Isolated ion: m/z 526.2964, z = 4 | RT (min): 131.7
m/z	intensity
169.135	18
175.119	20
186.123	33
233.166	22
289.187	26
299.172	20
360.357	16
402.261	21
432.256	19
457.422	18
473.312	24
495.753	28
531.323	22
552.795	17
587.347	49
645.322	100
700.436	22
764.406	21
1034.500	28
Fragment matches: y3 at 289.187, y5 at 473.312, y6 at 587.347, y7 at 700.436, b7 at 764.406, b9++ at 495.753, b12++ at 645.322, int. LNA at 299.172
Shortlist: {"K(cam)AALDAHPELADLLNALAAK": "30%", "(cam)-KAALDAHPELADLLNALAAK": "5%", "other": "65%"}
These differ only in where the modification sits.
Neutral mass: 2101.156 Da

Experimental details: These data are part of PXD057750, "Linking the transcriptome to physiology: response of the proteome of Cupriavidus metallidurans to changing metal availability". Sample species: Cupriavidus metallidurans CH34. Cleaved with trypsin. Acquisition details: instrument Orbitrap Exploris 480, fragmentation HCD.